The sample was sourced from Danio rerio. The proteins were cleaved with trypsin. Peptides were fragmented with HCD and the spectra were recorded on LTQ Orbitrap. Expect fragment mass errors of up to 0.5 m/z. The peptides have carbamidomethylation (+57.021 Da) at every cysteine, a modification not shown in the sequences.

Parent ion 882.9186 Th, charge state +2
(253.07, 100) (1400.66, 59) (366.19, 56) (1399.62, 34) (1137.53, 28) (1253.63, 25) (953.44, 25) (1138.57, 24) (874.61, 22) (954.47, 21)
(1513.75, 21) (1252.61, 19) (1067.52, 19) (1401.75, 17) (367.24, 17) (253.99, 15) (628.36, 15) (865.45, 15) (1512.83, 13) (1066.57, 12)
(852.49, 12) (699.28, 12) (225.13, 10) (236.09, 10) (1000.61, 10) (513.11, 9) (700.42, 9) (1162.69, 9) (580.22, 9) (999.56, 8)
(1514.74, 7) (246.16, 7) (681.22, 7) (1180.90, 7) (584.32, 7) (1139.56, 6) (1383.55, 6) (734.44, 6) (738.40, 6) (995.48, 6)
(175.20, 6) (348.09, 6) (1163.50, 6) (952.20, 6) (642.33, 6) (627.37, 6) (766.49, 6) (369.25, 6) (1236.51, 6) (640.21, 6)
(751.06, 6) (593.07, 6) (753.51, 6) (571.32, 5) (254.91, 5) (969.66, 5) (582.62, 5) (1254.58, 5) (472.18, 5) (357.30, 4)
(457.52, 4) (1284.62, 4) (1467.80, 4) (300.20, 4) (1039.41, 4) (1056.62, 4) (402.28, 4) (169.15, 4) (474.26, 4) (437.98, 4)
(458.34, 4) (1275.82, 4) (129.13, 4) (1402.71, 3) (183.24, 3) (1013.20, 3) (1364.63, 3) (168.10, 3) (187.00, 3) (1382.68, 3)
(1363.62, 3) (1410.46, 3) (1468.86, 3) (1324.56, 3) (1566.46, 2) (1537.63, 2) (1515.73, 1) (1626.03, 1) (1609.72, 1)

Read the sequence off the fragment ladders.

The 2+ precursor at m/z 882.9186 corresponds to a neutral mass of 1763.823 Da.

y ions, from the C-terminus, starting at water plus a proton (19.018):
y1 175.20: +156.18 = R
y2 246.16: +70.96 = A
y ion 738.40: +492.24 = a stretch of undetermined residues
y ion 852.49: +114.09 = N
y ion 953.44: +100.95 = T
y ion 1066.57: +113.13 = L/I
y ion 1137.53: +70.96 = A
y ion 1252.61: +115.08 = D
y ion 1399.62: +147.01 = F
y ion 1512.83: +113.21 = L/I
Gap between the last y ion and the whole peptide (MH+): 252.00 = tentatively D + H, order unknown

b series | from N-terminus | start H+ (1.007):
b2 253.07: +252.06 = tentatively D + H, order unknown
b3 366.19: +113.12 = L/I
b4 513.11: +146.92 = F
b5 628.36: +115.25 = D
b6 699.28: +70.92 = A

What the steps support is (252.06 Da)LFDALTN(492.24 Da)AR; they leave the rest open. Leu and Ile weigh the same, so both are written L.

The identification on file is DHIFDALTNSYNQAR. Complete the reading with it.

252.06 Da is DH, whose residues add up to 252.086.
492.24 Da is SYNQ, whose residues add up to 492.197.
Its calculated mass is 1763.823 Da, and the precursor gives 1763.823.

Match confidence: 99%
Fragment matches: y1 175.20 | a2 225.13 | b2-17 236.09 | y2 246.16 | b2 253.07 | b3-18 348.09 | y3-17 357.30 | b3 366.19 | b3 iso1 367.24 | b4 513.11 | b5 628.36 | b6-18 681.22 | b6 699.28 | y6 738.40 | y7 852.49 | y8 953.44 | a9 999.56 | y9 1066.57 | y10 1137.53 | y10 iso1 1138.57 | y11 1252.61 | a12 1363.62 | y12-17 1382.68 | y12 1399.62 | y13 1512.83